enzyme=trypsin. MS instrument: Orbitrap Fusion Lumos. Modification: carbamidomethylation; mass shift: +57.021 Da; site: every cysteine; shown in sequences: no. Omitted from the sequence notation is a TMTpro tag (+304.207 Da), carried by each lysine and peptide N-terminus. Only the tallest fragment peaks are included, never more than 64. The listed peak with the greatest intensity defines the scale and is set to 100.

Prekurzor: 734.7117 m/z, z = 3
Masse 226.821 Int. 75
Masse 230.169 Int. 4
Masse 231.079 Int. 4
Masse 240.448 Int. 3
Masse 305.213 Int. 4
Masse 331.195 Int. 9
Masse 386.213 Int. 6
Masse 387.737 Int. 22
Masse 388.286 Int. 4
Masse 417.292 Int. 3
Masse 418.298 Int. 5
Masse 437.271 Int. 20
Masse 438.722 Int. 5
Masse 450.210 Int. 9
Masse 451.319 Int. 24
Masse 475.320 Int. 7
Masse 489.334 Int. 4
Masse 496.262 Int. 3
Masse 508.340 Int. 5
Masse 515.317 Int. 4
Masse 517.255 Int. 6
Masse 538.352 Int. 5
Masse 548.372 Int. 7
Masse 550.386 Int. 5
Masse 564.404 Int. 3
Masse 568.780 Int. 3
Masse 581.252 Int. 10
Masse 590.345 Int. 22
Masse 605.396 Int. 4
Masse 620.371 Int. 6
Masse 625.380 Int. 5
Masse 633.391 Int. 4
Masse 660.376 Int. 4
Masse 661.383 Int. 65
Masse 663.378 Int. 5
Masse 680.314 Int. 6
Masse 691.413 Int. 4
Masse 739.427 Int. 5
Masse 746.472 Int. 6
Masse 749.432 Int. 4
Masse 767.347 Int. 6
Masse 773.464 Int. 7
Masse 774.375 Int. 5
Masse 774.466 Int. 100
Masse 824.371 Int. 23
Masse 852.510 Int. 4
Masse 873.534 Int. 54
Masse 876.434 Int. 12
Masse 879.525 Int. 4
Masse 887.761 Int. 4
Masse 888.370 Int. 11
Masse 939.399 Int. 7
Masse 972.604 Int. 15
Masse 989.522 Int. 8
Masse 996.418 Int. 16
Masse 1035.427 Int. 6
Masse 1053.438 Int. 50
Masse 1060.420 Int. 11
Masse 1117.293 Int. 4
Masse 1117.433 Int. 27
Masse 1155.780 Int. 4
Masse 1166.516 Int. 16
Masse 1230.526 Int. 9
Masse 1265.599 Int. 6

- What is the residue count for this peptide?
  Length: 19 residues.

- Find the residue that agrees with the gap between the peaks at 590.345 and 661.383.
  The match is alanine (A): gap 71.038, residue mass 71.037.

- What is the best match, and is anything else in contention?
  GIDALVVIGGDGSYMGAM(+15.99)R
Certainty: 85%
Close rivals: GIDALVVIGGDGSYM(+15.99)GAMR, probability 10%

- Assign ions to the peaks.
  intact tag = 305.21 | y4-CH4SO = 386.21 | y4 = 450.21 | b2 = 475.32 | y5-CH4SO = 517.26 | y5 = 581.25 | b3 = 590.35 | a4 = 633.39 | b4 = 661.38 | y6-CH4SO = 680.31 | a5 = 746.47 | y7-CH4SO = 767.35 | b5 = 774.47 | y8-CH4SO = 824.37 | b6 = 873.53 | y8 = 888.37 | y9-CH4SO = 939.40 | b7 = 972.60 | y10-CH4SO = 996.42 | y11-CH4SO = 1053.44 | y10 = 1060.42 | y11 = 1117.43 | y12-CH4SO = 1166.52 | y12 = 1230.53 | y13-CH4SO = 1265.60

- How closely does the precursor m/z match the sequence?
  Calculation gives m/z 734.7121, hence an error of -0.6 ppm.